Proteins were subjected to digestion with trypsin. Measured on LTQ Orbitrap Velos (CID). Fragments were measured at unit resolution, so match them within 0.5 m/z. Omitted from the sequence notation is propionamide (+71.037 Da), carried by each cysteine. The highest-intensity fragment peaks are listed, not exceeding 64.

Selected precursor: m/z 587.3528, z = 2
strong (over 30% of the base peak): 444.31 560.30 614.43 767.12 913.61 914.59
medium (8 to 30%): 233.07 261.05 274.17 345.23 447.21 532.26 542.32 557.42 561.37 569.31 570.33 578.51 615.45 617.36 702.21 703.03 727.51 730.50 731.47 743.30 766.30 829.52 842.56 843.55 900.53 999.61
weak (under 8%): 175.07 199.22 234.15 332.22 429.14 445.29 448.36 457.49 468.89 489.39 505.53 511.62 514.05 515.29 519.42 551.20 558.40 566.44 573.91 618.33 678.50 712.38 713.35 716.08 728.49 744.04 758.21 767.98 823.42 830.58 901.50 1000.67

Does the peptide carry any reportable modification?
No modification to report.

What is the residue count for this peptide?
Its length is 11 residues.

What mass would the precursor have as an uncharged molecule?
(m/z − 1.00728) × 2 = 1172.691 Da.

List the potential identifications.
FLADLGLVAVR
Confidence: 99%

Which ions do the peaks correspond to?
- 175.07: y1
- 233.07: a2
- 261.05: b2
- 274.17: y2
- 332.22: b3
- 345.23: y3
- 429.14: b4-H2O
- 444.31: y4
- 445.29: y4+i
- 447.21: b4
- 448.36: b4+i
- 457.49: y9^2
- 542.32: b5-H2O
- 557.42: y5
- 558.40: y5+i
- 560.30: b5
- 561.37: b5+i
- 578.51: prec-H2O^2
- 614.43: y6
- 615.45: y6+i
- 617.36: b6
- 618.33: b6+i
- 712.38: b7-H2O
- 727.51: y7
- 728.49: y7+i
- 730.50: b7
- 731.47: b7+i
- 829.52: b8
- 830.58: b8+i
- 842.56: y8
- 843.55: y8+i
- 900.53: b9
- 901.50: b9+i
- 913.61: y9
- 914.59: y9+i
- 999.61: b10
- 1000.67: b10+i

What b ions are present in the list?
b2, b3, b4, b5, b6, b7, b8, b9 and b10.

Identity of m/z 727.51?
The signal at m/z 727.51 is annotated y7: the last 7 residues (LGLVAVR), charge 1+.

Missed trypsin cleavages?
Missed sites: 0.

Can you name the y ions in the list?
y1, y2, y3, y4, y5, y6, y7, y8 and y9.